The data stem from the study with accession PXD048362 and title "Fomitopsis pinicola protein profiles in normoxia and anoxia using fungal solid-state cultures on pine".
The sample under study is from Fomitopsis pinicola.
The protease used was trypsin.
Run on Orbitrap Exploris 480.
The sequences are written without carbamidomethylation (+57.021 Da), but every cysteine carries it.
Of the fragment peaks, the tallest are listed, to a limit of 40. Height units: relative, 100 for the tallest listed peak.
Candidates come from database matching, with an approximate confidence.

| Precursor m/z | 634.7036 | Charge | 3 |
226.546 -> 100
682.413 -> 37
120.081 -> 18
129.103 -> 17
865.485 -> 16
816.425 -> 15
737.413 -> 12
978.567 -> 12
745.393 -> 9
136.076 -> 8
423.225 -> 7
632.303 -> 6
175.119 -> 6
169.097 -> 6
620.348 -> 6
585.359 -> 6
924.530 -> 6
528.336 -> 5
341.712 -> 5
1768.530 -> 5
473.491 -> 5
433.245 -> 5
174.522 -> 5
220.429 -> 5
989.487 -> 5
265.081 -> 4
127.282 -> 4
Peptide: KPLPDSVQILEPPLDKI
Estimated confidence: 0.90
Modifications: none; Precursor mass error: +0.8 ppm; Share of listed intensity explained: 33%; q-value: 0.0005; Protein: 40S ribosomal protein S3 (DAEQUDRAFT_659328, A0A165UB57); Residues: 202-218; Precursor neutral mass: 1901.089 Da
Fragment matches: {"585.359": "y5+", "682.413": "y6+ +P", "341.712": "y6++", "924.530": "y8+ +LE", "737.413": "b7+", "865.485": "b8+ +Q", "433.245": "b8++", "978.567": "b9+ +I", "620.348": "b6-H2O+", "423.225": "internal PLPD"}